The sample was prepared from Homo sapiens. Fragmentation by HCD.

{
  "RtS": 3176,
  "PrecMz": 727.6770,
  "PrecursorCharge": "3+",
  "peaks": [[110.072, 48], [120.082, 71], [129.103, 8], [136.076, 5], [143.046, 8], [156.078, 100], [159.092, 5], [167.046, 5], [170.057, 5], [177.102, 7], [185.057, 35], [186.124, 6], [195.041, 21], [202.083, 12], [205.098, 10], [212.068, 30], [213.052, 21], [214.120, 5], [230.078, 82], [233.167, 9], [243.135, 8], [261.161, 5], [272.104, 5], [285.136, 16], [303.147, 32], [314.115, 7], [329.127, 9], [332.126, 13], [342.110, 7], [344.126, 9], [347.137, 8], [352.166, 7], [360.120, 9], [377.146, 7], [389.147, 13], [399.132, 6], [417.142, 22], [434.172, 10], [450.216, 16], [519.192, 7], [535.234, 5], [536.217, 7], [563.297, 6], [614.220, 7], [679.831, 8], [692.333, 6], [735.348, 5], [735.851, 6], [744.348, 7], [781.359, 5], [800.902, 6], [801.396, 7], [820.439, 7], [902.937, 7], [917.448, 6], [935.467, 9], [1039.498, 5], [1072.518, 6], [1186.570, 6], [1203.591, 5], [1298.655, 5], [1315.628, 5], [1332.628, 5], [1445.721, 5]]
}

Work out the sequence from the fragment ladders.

Precursor: m/z 727.6770; charge: 3+; neutral mass: 2180.009 Da.

Reading from the C-terminal end, the y series starts at water plus a proton (19.018):
y1 156.078: +137.060 = H
y2 303.147: +147.069 = F
y3 450.216: +147.069 = F
y4 563.297: +113.081 = L/I
y5 692.333: +129.036 = E
y6 820.439: +128.106 = K
y7 935.467: +115.028 = D
y8 1072.518: +137.051 = H
y9 1186.570: +114.052 = N
The whole peptide (MH+) lies 994.45 above the last y ion, matching a gap, not read here

b-ion ladder, read starting at the N-terminus, from a single proton (1.007):
b2 230.078: +229.071 = perhaps D + N (order unknown)
b3 377.146: +147.068 = F
b4 434.172: +57.026 = G

From b 434.172, y 1186.570 and the neutral mass: 561.28 = a gap, not read here

Together the steps give <gap 229.071>FG<gap 561.28>NHDKELFFH, with each open stretch written as its mass. Mass does not tell L from I, so L stands for either.

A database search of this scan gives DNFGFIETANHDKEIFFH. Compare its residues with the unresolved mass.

DN accounts for the 229.071 gap (calc. 229.070).
FIETA accounts for the 561.28 gap (calc. 561.280).
The whole peptide comes to 2179.996 Da, against 2180.009 measured.

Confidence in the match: near certain, 99%
Fragment annotation: [(110.072, "H immonium"), (120.082, "F immonium"), (156.078, "y1"), (177.102, "internal-FG-CO"), (202.083, "a2"), (205.098, "internal-FG"), (212.068, "b2-H2O"), (213.052, "b2-NH3"), (230.078, "b2"), (233.167, "internal-FI-CO"), (243.135, "internal-IE"), (261.161, "internal-FI"), (285.136, "y2-H2O"), (303.147, "y2"), (352.166, "internal-FGF"), (360.120, "b3-NH3"), (377.146, "b3"), (417.142, "b4-NH3"), (434.172, "b4"), (450.216, "y3"), (563.297, "y4"), (679.831, "y11 2+"), (692.333, "y5"), (735.348, "y12-H2O 2+"), (735.851, "y12-H2O 2+ M+1"), (744.348, "y12 2+"), (800.902, "y13 2+"), (801.396, "y13 2+ M+1"), (820.439, "y6"), (902.937, "y15 2+"), (917.448, "y7-H2O"), (935.467, "y7"), (1072.518, "y8"), (1186.570, "y9")]